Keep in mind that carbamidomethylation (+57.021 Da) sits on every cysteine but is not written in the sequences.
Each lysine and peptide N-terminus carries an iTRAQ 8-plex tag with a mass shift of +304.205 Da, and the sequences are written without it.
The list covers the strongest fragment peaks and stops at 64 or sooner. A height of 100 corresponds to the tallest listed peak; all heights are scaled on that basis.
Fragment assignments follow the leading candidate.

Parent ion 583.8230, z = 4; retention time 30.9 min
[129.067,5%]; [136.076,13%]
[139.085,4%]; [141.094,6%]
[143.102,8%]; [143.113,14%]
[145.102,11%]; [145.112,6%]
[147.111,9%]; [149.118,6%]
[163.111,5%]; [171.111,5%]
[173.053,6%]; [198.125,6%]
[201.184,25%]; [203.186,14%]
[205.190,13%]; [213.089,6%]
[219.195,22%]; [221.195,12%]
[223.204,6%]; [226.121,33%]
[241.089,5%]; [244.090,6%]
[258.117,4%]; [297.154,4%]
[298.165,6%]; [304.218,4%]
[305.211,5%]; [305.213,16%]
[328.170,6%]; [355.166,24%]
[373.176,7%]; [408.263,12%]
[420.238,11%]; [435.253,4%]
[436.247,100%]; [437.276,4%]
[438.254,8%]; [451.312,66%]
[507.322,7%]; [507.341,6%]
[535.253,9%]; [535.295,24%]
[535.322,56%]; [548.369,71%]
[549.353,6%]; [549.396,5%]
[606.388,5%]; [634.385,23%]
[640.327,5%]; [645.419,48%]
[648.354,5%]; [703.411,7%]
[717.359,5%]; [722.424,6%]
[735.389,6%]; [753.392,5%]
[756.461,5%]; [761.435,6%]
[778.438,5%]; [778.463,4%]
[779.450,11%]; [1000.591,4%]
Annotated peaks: 436.247 = b1; 548.369 = y2; 451.312 = y1; 535.322 = b2; 645.419 = y3; 634.385 = b3; 408.263 = a1; 507.322 = a2; 703.411 = b4-18; 173.053 = DG internal; 244.090 = DGA internal; 778.438 = b5; 171.111 = GL internal; 305.211 = cleaved tag; 606.388 = a3; 756.461 = y4-18; 297.154 = QAP internal
Top hit: MVVSGLDGAQAPQEPPK (prob. 90%)
Mods: only the fixed ones; Molecular formula: C88[13C]14H170N26[15N]2O31S; Monoisotopic mass: 2331.2718 Da; Intensity explained: 50%; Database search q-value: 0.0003; Protein's organism: Felis catus; Precursor neutral mass: 2331.263 Da; Residues the ladder does not order: S4-G5, L6-E14

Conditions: Species of origin: Felis catus. Recorded for this sample: time: 7 days post-infection. Protease used: trypsin. These spectra were measured on TripleTOF 5600.